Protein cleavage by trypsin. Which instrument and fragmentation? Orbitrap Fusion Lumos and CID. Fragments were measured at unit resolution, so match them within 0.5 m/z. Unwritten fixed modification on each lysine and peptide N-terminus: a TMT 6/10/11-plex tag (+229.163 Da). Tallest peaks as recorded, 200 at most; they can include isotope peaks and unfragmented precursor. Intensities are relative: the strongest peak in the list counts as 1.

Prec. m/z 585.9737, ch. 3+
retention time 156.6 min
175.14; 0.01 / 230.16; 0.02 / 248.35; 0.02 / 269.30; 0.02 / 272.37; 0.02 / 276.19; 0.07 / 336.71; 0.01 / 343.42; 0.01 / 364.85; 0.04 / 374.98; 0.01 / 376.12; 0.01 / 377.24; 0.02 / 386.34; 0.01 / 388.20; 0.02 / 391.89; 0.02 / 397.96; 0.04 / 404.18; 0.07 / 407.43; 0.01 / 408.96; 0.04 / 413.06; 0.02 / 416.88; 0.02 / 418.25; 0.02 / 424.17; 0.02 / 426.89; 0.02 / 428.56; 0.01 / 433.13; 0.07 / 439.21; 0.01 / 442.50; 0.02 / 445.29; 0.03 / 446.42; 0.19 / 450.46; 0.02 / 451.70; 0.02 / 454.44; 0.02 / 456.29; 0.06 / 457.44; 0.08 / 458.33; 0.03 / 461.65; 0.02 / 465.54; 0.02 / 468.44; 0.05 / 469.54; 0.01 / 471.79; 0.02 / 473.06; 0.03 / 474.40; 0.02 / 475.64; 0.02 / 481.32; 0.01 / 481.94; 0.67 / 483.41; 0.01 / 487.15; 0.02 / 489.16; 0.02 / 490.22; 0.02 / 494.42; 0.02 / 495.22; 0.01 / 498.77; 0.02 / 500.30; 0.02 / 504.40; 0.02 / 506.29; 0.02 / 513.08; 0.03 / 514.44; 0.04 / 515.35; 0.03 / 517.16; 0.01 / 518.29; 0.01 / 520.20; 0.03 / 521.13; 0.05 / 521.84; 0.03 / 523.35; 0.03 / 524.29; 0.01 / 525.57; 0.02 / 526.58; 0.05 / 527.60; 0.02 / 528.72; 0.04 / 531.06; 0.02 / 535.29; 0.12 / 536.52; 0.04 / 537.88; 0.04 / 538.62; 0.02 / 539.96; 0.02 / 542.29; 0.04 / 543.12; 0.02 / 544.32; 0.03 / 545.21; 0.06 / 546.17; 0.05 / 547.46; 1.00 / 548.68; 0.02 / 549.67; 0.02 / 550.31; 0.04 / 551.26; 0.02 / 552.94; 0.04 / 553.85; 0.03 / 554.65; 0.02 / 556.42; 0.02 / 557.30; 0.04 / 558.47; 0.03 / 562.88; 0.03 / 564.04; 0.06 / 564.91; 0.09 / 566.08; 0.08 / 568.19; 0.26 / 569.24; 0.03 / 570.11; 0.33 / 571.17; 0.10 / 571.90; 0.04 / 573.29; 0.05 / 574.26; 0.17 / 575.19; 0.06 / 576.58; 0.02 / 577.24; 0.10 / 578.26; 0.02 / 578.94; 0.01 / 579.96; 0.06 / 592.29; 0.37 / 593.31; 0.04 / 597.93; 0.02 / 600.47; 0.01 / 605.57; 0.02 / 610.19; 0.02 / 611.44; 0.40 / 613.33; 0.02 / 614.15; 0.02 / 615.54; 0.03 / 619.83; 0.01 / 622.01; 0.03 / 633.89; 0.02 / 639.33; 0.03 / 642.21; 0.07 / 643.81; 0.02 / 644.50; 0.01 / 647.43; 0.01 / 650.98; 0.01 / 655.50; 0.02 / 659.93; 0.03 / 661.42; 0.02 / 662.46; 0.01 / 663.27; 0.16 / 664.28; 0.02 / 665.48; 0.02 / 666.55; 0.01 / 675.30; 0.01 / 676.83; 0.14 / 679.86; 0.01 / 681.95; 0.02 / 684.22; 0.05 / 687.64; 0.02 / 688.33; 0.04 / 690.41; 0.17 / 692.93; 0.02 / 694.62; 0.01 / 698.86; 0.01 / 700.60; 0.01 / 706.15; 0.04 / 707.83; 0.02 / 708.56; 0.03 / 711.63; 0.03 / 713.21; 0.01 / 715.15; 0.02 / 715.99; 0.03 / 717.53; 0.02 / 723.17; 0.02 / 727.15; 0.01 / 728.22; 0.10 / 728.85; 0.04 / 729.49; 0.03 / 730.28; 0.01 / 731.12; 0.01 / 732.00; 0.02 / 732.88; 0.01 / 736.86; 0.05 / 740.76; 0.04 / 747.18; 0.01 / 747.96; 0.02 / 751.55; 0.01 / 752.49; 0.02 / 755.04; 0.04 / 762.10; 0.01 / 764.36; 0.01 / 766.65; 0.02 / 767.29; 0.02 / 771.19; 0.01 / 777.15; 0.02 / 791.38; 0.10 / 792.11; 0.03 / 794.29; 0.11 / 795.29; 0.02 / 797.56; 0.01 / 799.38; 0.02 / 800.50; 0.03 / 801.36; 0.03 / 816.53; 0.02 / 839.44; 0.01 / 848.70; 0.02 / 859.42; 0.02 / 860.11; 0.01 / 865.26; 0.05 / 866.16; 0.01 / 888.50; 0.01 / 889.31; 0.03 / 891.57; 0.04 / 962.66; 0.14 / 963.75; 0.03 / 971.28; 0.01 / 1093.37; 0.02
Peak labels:
276.19 y2
404.18 y3
535.29 y4
592.29 y5
663.27 y6
794.29 y7
891.57 b6
446.42 b6++
962.66 b7
481.94 b7++
547.46 b8++
611.44 b10++
676.83 b11++
791.38 b13++
574.26 y5-H2O or b9-H2O++
593.31 y5 isotope
664.28 y6 isotope
795.29 y7 isotope
963.75 b7 isotope
ID: LGSQIYAMAGMQTR
Confidence in the match: 99%
PTMs: only the fixed ones; Elemental formula: C72[13C]4H127N20[15N]O22S2; Theoretical neutral mass: 1754.9011 Da; Precursor mass error: -1.0 ppm; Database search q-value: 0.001; Neutral mass: 1754.899 Da; Residues whose order the peaks leave open: L1-Y6